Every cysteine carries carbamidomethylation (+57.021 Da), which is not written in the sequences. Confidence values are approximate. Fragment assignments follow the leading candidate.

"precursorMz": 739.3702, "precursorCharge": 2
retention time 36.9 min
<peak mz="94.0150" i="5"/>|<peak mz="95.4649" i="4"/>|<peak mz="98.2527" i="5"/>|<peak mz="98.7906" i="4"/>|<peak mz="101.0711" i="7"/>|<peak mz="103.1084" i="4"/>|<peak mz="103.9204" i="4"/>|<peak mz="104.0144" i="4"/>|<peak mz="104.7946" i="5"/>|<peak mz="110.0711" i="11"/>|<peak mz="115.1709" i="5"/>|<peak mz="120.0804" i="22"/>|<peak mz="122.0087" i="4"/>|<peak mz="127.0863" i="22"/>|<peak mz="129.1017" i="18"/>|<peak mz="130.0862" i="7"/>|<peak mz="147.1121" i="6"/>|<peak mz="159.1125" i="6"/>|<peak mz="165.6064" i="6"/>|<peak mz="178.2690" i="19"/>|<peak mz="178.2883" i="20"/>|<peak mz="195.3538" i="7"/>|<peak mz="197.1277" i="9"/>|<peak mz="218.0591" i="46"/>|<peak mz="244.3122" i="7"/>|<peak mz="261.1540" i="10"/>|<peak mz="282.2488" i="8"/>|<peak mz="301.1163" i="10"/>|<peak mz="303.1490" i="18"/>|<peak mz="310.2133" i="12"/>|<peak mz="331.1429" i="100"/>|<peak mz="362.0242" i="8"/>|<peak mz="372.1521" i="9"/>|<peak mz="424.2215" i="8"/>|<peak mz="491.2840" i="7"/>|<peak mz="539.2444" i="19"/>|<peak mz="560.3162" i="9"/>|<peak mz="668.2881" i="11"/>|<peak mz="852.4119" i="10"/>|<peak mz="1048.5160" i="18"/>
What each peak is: [(147.1121, "y1 +K"), (261.1540, "y2 +N"), (424.2215, "y3 +Y"), (539.2444, "y4 +N(deam)"), (668.2881, "y5 +E"), (852.4119, "y7 +LA"), (1048.5160, "y9 +PV"), (218.0591, "b2 +CG"), (331.1429, "b3 +L"), (129.1017, "y1-H2O"), (130.0862, "y1-NH3"), (303.1490, "a3"), (197.1277, "internal VP"), (310.2133, "internal LVP")]
Likeliest peptide: CGLVPVLAEN(deam)YNK - 98%
PTMs: deamidation on N10
Formula: C65H104N16O21S
Calculated monoisotopic mass: 1476.7283 Da
Mass error: -1.6 ppm
Matched intensity: 57%
Bond coverage: 9 of 12
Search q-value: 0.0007
Species: Homo sapiens
Precursor neutral mass: 1476.726 Da

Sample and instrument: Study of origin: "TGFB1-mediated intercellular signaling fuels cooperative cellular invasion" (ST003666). In terms of species, the sample is from Homo sapiens. Sample conditions: material: conditioned medium; strain: leader subpopulation. Protease used: trypsin. How were the spectra acquired? On Thermo Orbitrap Fusion Lumos Tribrid, using HCD.